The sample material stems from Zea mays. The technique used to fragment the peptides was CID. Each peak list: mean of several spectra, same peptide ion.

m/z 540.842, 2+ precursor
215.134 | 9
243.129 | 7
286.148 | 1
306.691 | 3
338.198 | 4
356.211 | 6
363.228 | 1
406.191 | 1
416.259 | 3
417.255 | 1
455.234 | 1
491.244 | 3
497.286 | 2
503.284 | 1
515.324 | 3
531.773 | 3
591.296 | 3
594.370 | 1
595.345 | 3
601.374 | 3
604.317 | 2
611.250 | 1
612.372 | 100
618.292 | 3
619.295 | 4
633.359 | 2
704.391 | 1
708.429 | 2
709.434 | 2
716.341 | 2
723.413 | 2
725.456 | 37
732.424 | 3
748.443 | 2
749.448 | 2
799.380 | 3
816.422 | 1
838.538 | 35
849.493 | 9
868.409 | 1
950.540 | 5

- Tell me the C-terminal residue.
  Arginine, symbol R.

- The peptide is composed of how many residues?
  Length: 9 residues.

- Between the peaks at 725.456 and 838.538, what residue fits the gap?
  Gap 113.082: leucine or isoleucine (L/I), residue mass 113.084.

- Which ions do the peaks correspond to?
  416.26 -> y3+; 515.32 -> y4+; 612.37 -> y5+; 306.69 -> y5++; 725.46 -> y6+; 363.23 -> y6++; 838.54 -> y7+; 243.13 -> b2+; 356.21 -> b3+; 286.15 -> y2-NH3+; 595.35 -> y5-NH3+; 708.43 -> y6-NH3+; 338.20 -> b3-H2O+; 215.13 -> a2+; 417.26 -> y3+ M+1

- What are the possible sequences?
  EIILPVIQR
Probability correct: 99%

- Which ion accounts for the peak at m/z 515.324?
  What appears at m/z 515.324 is y4+, namely the last 4 residues (VIQR), charge 1+.